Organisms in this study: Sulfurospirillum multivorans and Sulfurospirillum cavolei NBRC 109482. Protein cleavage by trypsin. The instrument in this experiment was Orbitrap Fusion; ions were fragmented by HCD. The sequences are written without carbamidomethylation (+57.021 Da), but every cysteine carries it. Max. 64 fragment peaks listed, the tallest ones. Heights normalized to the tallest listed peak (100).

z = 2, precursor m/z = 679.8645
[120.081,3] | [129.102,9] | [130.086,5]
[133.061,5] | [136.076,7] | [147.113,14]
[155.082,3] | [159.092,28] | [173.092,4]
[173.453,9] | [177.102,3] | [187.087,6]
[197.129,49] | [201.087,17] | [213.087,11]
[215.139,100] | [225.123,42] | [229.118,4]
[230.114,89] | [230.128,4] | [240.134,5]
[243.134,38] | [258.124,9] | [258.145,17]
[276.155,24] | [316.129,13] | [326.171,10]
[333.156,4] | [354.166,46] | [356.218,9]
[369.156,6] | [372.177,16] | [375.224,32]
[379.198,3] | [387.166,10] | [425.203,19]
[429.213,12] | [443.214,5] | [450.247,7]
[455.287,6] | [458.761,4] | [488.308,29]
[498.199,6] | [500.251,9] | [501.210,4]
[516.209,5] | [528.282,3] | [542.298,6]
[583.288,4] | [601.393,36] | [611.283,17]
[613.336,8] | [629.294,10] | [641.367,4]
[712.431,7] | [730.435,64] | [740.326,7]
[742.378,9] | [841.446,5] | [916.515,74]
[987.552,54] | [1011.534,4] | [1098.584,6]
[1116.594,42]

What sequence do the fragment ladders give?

The neutral mass calculated from the precursor m/z 679.8645 and charge 2+ is 1357.714 Da.

y series | from C-terminus | start H2O + H+ (19.018):
y1 147.113: +128.095 = K
y2 276.155: +129.042 = E
y3 375.224: +99.069 = V
y4 488.308: +113.084 = L/I
y5 601.393: +113.085 = L/I
y6 730.435: +129.042 = E
y7 916.515: +186.080 = W
y8 987.552: +71.037 = A
y9 1116.594: +129.042 = E
Intact peptide (MH+) less the final y ion: 242.13 = tentatively E + L/I, or K + N, order unknown

b ions: N-terminus first, starting mass one proton (1.007):
b2 243.134: +242.127 = tentatively E + L/I, or K + N, order unknown
b3 372.177: +129.043 = E
b4 443.214: +71.037 = A
b5 629.294: +186.080 = W

Putting the steps together: <242.127>EAWELLVEK. This is not a full sequence. Each L may be isoleucine.

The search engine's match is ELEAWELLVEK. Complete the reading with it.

Gap 242.127 -> EL (242.127)
The whole peptide comes to 1357.713 Da, against 1357.714 measured.

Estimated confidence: 0.99
Fragment assignments: y(1) = 147.113, y(2) = 276.155, y(3) = 375.224, y(4) = 488.308, y(5) = 601.393, y(6) = 730.435, y(7) = 916.515, y(7)^2 = 458.761, y(8) = 987.552, y(9) = 1116.594, b(2) = 243.134, b(3) = 372.177, b(4) = 443.214, b(5) = 629.294, y(1)-H2O = 129.102, y(1)-NH3 = 130.086, y(2)-H2O = 258.145, y(6)-H2O = 712.431, y(7)-NH3^2 = 450.247, y(9)-H2O = 1098.584, b(2)-H2O = 225.123, b(3)-H2O = 354.166, b(4)-H2O = 425.203, b(5)-H2O = 611.283, b(6)-H2O = 740.326, a(2) = 215.139, int(EA-CO) = 173.092, int(EA) = 201.087, int(VE) = 229.118, int(AW-CO) = 230.128, int(AW) = 258.124, int(WE) = 316.129, int(ELL) = 356.218, int(EAW-H2O) = 369.156, int(EAW) = 387.166, int(WEL) = 429.213, int(ELLV) = 455.287, int(LEAW) = 500.251, int(EAWE) = 516.209, int(WELL) = 542.298, imm. W = 159.092